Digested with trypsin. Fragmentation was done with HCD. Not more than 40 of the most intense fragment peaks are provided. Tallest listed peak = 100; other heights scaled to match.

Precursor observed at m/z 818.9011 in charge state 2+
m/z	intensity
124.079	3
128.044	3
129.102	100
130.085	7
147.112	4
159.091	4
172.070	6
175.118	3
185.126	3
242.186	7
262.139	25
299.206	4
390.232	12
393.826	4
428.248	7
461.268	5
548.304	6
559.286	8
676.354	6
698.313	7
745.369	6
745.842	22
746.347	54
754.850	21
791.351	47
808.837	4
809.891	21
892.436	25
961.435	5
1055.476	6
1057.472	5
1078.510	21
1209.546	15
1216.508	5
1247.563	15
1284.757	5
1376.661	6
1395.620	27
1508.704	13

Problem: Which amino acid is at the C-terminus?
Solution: Lysine, symbol K.

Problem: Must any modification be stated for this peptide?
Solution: No modifications to list.

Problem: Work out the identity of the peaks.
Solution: y1 (147.112) | y2 (262.139) | y3 (390.232) | y4 (461.268) | y5 (548.304) | y6 (676.354) | y8 (892.436) | y9 (1078.510) | y10 (1209.546) | y12 (1395.620) | y12++ (698.313) | y13 (1508.704) | y13++ (754.850) | b2 (242.186) | b3 (299.206) | b4 (428.248) | b5 (559.286) | b6 (745.369) | b8 (961.435) | b11 (1247.563) | b13++ (745.842) | y1-H2O (129.102) | y1-NH3 (130.085) | y13-NH3++ (746.347) | precursor-H2O++ (809.891) | imm W (159.091)

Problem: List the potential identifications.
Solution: {"KLGEMWSEQSAKDK": "firm"}

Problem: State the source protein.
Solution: High mobility group protein B2 (HMGB2, P26583), residues 128 to 141.